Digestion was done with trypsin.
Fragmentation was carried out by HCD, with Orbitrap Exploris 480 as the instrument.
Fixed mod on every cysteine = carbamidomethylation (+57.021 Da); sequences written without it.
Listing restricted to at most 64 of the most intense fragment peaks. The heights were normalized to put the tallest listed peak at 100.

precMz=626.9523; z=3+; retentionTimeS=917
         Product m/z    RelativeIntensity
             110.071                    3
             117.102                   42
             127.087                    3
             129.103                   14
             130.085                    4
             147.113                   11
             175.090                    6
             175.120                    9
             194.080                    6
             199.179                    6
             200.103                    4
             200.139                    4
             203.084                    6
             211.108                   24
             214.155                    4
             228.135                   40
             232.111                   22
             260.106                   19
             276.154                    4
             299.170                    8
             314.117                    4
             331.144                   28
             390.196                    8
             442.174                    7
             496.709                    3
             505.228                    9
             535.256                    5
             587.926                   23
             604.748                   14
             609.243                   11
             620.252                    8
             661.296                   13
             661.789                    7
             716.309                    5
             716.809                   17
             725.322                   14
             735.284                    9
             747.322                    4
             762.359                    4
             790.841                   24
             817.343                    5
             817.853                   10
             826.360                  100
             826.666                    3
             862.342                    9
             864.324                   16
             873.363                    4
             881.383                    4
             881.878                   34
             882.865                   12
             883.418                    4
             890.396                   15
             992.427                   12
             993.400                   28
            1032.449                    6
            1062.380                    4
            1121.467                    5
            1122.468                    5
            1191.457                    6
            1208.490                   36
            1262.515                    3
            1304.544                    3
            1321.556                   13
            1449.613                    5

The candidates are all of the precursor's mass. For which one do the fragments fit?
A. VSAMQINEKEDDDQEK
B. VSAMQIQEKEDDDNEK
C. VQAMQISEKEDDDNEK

C fits best. Match counts for b and y ions: 3 for A, 11 for B and 21 for C.

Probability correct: 0.99
Assigned peaks: 129.103 y1-H2O+, 130.085 y1-NH3+, 147.113 y1+, 175.090 internal AM-CO, 200.103 internal QA, 200.139 a2+, 203.084 internal AM, 211.108 b2-NH3+, 228.135 b2+, 232.111 internal MQ-CO, 260.106 internal MQ, 276.154 y2+, 299.170 b3+, 331.144 internal QAM, 390.196 y3+, 496.709 y8++, 505.228 y4+, 604.748 y10++, 620.252 y5+, 661.296 y11++, 716.309 y12-H2O++, 716.809 y12-NH3++, 725.322 y12++, 735.284 y6+, 790.841 y13++, 817.343 y14-H2O++, 817.853 y14-NH3++, 826.360 y14++, 864.324 y7+, 881.383 y15-H2O++, 881.878 y15-NH3++, 890.396 y15++, 992.427 y8+, 1121.467 y9+, 1122.468 y9+ isotope, 1191.457 y10-NH3+, 1208.490 y10+, 1304.544 y11-NH3+, 1321.556 y11+, 1449.613 y12+